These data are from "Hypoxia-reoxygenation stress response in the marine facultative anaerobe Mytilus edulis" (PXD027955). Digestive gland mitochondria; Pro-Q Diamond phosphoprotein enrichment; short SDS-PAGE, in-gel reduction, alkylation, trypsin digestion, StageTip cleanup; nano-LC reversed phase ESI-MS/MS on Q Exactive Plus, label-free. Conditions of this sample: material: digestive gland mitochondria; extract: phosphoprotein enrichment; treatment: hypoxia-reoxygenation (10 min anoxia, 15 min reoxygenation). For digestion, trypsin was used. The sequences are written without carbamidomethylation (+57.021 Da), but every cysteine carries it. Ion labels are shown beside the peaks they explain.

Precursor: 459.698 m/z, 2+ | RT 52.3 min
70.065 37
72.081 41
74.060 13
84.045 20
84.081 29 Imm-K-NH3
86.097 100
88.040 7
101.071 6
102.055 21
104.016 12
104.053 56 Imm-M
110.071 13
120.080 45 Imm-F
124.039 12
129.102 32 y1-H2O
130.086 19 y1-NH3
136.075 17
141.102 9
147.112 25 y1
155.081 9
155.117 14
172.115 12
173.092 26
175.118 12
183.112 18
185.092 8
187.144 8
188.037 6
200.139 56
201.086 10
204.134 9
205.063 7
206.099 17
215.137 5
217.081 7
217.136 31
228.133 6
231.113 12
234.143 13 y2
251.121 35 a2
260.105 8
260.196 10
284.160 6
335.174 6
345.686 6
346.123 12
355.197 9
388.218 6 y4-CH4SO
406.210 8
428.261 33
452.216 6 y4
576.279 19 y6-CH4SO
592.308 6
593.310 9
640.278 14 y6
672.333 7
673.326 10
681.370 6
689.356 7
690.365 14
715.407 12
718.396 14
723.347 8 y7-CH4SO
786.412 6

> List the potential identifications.
1. MFGMAM[+15.9949]SK, highly likely, 95%

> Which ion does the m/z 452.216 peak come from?
Ion y4 is the peak at m/z 452.216: the last 4 residues (AMSK), charge 1+.

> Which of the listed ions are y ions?
y1, y2, y4 and y6.

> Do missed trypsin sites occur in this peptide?
No.

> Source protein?
Guanylate cyclase (MEDL_20073, A0A8S3RGD5), residues 741 to 748.